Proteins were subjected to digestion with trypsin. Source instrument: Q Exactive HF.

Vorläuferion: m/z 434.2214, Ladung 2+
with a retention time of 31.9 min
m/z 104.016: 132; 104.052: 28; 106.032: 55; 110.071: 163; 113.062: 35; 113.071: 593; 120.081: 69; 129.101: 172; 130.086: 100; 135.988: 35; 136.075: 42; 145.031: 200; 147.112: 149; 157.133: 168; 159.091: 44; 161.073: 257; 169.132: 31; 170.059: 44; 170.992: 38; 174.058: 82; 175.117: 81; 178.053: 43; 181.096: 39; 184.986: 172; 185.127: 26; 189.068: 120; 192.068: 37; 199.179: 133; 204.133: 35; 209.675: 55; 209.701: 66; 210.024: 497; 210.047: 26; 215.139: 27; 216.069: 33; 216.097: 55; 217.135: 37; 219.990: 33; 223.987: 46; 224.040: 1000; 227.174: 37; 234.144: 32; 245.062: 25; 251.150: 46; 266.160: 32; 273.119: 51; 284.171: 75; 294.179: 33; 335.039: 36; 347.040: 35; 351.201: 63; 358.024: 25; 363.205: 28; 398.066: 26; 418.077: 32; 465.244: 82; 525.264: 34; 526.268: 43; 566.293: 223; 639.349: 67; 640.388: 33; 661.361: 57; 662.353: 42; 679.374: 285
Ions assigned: 147.11 = y1 +K, 294.18 = y2 +F, 351.20 = y3 +G, 465.24 = y4 +N, 566.29 = y5 +T, 679.37 = y6 +L, 189.07 = b2 +GM, 129.10 = y1-H2O, 130.09 = y1-NH3, 661.36 = y6-H2O, 662.35 = y6-NH3, 161.07 = a2, 273.12 = internal-TNG, 104.05 = imm(M), 120.08 = imm(F)
Best hit: GMLTNGFK - 0.99
Modifications: none; Monoisotopic mass: 866.4320 Da; Precursor error: -4.3 ppm; Backbone bonds with an ion: 6 of 7; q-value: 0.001; Residues whose order the peaks leave open: G1-M2